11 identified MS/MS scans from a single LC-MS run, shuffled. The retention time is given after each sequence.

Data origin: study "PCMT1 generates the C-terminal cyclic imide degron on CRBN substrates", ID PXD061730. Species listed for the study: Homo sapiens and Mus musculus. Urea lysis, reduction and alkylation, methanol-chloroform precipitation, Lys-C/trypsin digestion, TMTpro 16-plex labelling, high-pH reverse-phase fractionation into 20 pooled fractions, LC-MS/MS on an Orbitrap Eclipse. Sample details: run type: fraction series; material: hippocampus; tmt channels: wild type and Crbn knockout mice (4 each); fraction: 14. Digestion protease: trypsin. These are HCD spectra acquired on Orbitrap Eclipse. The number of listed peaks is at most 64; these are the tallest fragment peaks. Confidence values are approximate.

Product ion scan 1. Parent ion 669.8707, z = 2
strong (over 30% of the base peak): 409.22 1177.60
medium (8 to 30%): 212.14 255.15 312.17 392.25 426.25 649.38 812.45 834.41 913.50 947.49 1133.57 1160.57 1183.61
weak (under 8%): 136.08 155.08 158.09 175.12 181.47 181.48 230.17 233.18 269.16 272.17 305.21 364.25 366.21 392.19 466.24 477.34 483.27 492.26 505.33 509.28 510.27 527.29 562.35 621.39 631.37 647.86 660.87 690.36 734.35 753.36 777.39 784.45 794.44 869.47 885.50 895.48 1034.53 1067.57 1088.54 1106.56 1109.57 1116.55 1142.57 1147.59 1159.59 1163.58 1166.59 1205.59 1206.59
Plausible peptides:
* (+304.21)-SLGSYTPGPR [very strong, 99%]
Fragment annotation: 136.08 imm(Y), 155.08 int PG, 158.09 y1-NH3, 175.12 y1, 255.15 y2-NH3, 272.17 y2, 305.21 whole tag, 312.17 y3-NH3, 364.25 a1, 392.25 b1, 409.22 y4-NH3, 426.25 y4, 477.34 a2, 505.33 b2, 509.28 y5-H2O, 510.27 y5-NH3, 527.29 y5, 562.35 b3, 621.39 a4, 631.37 b4-H2O, 649.38 b4, 660.87 p-H2O 2+, 690.36 y6, 777.39 y7, 784.45 a5, 794.44 b5-H2O, 812.45 b5, 834.41 y8, 885.50 a6, 895.48 b6-H2O, 913.50 b6, 947.49 y9, 1067.57 b8
Retention time: 77.8 min

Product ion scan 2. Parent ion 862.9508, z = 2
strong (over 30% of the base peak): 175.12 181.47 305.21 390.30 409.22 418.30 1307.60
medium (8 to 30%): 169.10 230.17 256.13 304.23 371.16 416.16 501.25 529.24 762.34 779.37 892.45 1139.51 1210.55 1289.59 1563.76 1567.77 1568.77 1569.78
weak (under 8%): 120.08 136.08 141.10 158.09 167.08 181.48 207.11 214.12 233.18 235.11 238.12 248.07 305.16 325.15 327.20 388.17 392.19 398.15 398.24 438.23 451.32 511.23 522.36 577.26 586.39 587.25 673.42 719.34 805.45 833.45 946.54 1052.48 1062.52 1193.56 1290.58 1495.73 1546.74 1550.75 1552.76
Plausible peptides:
* (+304.21)-LPASC(+57.02)LPASDSFR [very strong, 99%]
Fragment annotation: 120.08 imm(F), 141.10 int PA-CO, 158.09 y1-NH3, 169.10 int PA, 175.12 y1, 207.11 int SF-CO, 235.11 int SF, 238.12 int PAS-H2O, 248.07 int SC(+57.02), 256.13 int PAS, 305.16 y2-NH3, 305.21 whole tag, 371.16 int PASD, 390.30 a1, 392.19 y3-NH3, 409.22 y3, 416.16 int PASC(+57.02), 418.30 b1, 529.24 int PASC(+57.02)L, 586.39 b3, 673.42 b4, 762.34 y7-NH3, 779.37 y7, 805.45 a5, 833.45 b5, 892.45 y8, 946.54 b6, 1052.48 y9, 1139.51 y10, 1210.55 y11, 1289.59 y12-H2O, 1290.58 y12-NH3, 1307.60 y12
Retention time: 105.1 min

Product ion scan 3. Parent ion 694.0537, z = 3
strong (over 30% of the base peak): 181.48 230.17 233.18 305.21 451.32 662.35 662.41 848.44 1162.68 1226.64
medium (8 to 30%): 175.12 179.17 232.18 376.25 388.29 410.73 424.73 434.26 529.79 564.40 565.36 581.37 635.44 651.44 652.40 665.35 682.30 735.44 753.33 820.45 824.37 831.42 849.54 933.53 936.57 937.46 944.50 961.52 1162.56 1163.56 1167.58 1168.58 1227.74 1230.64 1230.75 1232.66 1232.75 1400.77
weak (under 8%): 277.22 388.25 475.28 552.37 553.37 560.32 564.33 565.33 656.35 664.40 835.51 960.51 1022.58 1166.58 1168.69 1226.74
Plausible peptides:
* (+304.21)-EREELPPSSVSNK(+304.21) [very strong, 99%]
Fragment annotation: 305.21 whole tag, 424.73 b4 2+, 434.26 b1, 451.32 y1, 529.79 b6 2+, 560.32 y8 2+, 565.36 y2, 652.40 y3, 656.35 b9-H2O 2+, 665.35 b9 2+, 820.45 a4, 831.42 b4-NH3, 848.44 b4, 933.53 a5, 944.50 b5-NH3, 961.52 b5, 1022.58 y7
Retention time: 76.0 min

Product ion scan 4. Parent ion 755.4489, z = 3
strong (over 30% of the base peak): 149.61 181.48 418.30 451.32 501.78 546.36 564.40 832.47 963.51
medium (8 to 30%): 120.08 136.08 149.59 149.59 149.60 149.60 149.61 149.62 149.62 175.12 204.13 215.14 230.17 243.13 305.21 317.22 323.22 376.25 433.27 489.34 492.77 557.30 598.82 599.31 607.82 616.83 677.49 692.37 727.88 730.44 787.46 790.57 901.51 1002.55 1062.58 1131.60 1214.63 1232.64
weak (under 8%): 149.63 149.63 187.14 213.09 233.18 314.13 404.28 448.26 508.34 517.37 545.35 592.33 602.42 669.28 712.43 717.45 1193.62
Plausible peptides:
* (+304.21)-IQPSGNTETLELLIK(+304.21) [very strong, 99%]
Fragment annotation: 305.21 whole tag, 418.30 b1, 451.32 y1, 508.34 y6-NH3 2+, 546.36 b2, 564.40 y2, 677.49 y3, 712.43 b4-H2O, 730.44 b4, 787.46 b5, 790.57 y4, 901.51 b6, 1002.55 b7, 1131.60 b8, 1214.63 b9-H2O, 1232.64 b9
Retention time: 143.2 min

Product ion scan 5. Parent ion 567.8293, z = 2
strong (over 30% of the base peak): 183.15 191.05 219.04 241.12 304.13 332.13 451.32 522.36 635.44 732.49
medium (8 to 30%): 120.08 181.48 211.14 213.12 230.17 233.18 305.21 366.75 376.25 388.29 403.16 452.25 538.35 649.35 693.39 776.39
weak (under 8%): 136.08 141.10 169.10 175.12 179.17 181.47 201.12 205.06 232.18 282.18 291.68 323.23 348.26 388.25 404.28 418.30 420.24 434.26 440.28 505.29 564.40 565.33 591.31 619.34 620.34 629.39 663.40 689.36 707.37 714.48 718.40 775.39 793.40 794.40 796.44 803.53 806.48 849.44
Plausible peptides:
* (+42.01)-M(+15.99)AAAPALK(+304.21) [very strong, 98%]
Fragment annotation: 282.18 int PAL, 304.13 a3, 305.21 whole tag, 332.13 b3, 366.75 y4 2+, 403.16 b4, 451.32 y1, 564.40 y2, 620.34 b7-CH4SO, 635.44 y3, 714.48 y4-H2O, 732.49 y4, 803.53 y5
Retention time: 106.2 min

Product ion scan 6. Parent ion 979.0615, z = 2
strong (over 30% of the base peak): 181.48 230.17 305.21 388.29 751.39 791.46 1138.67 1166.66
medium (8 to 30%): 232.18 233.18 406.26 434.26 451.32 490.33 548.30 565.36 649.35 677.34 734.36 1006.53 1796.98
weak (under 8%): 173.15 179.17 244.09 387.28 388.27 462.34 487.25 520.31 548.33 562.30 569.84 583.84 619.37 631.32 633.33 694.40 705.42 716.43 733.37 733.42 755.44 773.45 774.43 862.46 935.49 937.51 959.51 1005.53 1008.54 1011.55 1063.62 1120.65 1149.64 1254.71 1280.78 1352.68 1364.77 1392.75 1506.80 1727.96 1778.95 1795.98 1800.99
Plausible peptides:
* (+304.21)-ENEGK(+304.21)PENK(+304.21) [very strong, 99%]
Fragment annotation: 244.09 int NE, 305.21 whole tag, 406.26 a1, 434.26 b1, 451.32 y1, 462.34 int GK(+304.21)-CO, 490.33 int GK(+304.21), 520.31 a2, 548.30 b2, 548.33 y2-NH3, 565.36 y2, 583.84 b5 2+, 619.37 int EGK(+304.21), 649.35 a3, 677.34 b3, 694.40 y3, 705.42 y7 2+, 716.43 int EGK(+304.21)P, 733.42 int NEGK(+304.21), 734.36 b4, 773.45 y4-H2O, 774.43 y4-NH3, 791.46 y4, 1138.67 a5, 1149.64 b5-NH3, 1166.66 b5, 1280.78 y6, 1364.77 a7, 1392.75 b7, 1506.80 b8
Retention time: 65.4 min

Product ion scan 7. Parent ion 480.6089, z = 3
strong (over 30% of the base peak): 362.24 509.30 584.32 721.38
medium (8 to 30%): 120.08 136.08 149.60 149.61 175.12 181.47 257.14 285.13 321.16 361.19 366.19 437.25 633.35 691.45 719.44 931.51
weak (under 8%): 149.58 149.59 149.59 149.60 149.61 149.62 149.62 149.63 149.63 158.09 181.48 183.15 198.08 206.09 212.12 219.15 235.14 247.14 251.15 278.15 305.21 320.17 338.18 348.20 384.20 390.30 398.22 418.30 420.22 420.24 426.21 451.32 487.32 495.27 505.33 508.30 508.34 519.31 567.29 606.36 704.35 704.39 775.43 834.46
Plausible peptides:
* (+304.21)-GFPIHFVYR [very strong, 99%]
Fragment annotation: 120.08 imm(F), 136.08 imm(Y), 158.09 y1-NH3, 175.12 y1, 219.15 int FV-CO, 247.14 int FV, 251.15 int IH, 257.14 int HF-CO, 285.13 int HF, 305.21 whole tag, 320.17 y2-H2O, 321.16 y2-NH3, 338.18 y2, 348.20 int PIH, 361.19 y5 2+, 362.24 b1, 384.20 int HFV, 398.22 int IHF, 420.22 y3-NH3, 437.25 y3, 495.27 int FPIH, 509.30 b2, 567.29 y4-NH3, 584.32 y4, 606.36 b3, 633.35 b8 2+, 691.45 a4, 704.35 y5-NH3, 719.44 b4, 721.38 y5, 834.46 y6, 931.51 y7
Retention time: 118.7 min

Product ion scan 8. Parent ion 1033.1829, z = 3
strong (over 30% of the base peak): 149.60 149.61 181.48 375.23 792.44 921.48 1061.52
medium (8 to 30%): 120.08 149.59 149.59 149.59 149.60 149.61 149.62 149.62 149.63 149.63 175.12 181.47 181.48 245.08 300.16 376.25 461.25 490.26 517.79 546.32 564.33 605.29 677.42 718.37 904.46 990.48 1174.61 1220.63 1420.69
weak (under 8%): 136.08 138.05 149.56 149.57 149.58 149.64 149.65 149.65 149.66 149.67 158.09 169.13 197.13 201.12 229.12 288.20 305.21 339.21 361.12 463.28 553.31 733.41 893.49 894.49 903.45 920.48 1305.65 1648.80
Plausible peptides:
* (+304.21)-ASTLDEIADMVLDNMIASGQLDDSIR [very strong, 99%]
Fragment annotation: 158.09 y1-NH3, 175.12 y1, 201.12 int SI, 229.12 int LD, 245.08 int DE, 288.20 y2, 300.16 int IAD, 305.21 whole tag, 361.12 int DNM, 375.23 y3, 376.25 b1, 463.28 b2, 490.26 y4, 546.32 b3-H2O, 564.33 b3, 605.29 y5, 677.42 b4, 718.37 y6, 792.44 b5, 893.49 a6, 894.49 a6 isotope, 903.45 y8, 921.48 b6, 990.48 y9, 1061.52 y10, 1174.61 y11, 1220.63 b9, 1305.65 y12
Retention time: 175.3 min

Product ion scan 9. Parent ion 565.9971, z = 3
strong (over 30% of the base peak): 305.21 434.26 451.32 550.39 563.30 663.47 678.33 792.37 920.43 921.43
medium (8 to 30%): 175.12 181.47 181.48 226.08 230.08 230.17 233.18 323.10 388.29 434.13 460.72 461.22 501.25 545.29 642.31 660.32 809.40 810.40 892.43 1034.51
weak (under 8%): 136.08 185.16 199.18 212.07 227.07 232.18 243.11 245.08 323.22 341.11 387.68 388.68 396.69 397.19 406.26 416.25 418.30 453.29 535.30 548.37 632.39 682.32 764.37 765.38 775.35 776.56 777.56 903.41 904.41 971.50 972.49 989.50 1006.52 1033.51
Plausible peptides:
* (+304.21)-EEDNQLIVK(+304.21) [very strong, 99%]
Fragment annotation: 227.07 int ED-H2O, 230.08 int DN, 243.11 int NQ, 245.08 int ED, 305.21 whole tag, 406.26 a1, 434.26 b1, 451.32 y1, 535.30 a2, 545.29 b2-H2O, 550.39 y2, 563.30 b2, 660.32 b3-H2O, 663.47 y3, 678.33 b3, 764.37 a4, 775.35 b4-NH3, 776.56 y4, 792.37 b4, 892.43 a5, 903.41 b5-NH3, 904.41 b5-NH3 isotope, 920.43 b5, 1033.51 b6
Retention time: 90.1 min

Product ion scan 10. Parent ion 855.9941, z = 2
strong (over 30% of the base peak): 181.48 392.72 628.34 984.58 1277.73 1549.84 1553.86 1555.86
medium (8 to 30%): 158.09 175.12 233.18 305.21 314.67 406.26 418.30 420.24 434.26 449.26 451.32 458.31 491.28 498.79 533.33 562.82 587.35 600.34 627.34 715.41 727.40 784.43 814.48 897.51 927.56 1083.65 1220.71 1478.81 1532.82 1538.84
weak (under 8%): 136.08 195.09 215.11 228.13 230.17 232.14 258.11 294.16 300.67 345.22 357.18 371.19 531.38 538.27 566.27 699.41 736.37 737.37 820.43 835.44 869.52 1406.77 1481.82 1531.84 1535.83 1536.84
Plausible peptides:
* (+304.21)-EGHVGLVQELLGR [very strong, 99%]
Fragment annotation: 158.09 y1-NH3, 175.12 y1, 195.09 int GH, 215.11 y2-NH3, 228.13 int VQ, 232.14 y2, 258.11 int QE, 294.16 int GHV, 305.21 whole tag, 345.22 y3, 357.18 int VQE, 371.19 int QEL, 406.26 a1, 434.26 b1, 449.26 b6 2+, 458.31 y4, 491.28 b2, 498.79 b7 2+, 533.33 y10-H2O 2+, 562.82 b8 2+, 587.35 y5, 600.34 a3, 627.34 b9 2+, 628.34 b3, 699.41 a4, 715.41 y6, 727.40 b4, 784.43 b5, 814.48 y7, 869.52 a6, 897.51 b6, 927.56 y8, 984.58 y9, 1083.65 y10, 1220.71 y11, 1277.73 y12
Retention time: 124.4 min

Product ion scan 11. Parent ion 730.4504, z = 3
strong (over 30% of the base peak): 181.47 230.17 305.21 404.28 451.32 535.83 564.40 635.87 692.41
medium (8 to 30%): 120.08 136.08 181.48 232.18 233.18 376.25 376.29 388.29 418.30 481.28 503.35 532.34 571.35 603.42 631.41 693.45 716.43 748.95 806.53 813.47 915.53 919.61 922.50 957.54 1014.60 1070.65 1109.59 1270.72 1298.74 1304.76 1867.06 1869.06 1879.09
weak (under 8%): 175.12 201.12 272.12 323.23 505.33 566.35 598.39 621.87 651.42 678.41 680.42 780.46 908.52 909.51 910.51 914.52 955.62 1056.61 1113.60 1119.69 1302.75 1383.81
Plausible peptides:
* (+304.21)-AK(+304.21)FDAELLEIK(+304.21) [very strong, 99%]
Fragment annotation: 120.08 imm(F), 305.21 whole tag, 376.25 b1, 451.32 y1, 535.83 b4 2+, 564.40 y2, 571.35 b5 2+, 635.87 b6 2+, 692.41 b7 2+, 693.45 y3, 748.95 b8 2+, 806.53 y4, 813.47 b9 2+, 919.61 y5, 955.62 b3, 1070.65 b4, 1119.69 y7, 1270.72 b6, 1383.81 b7
Retention time: 140.5 min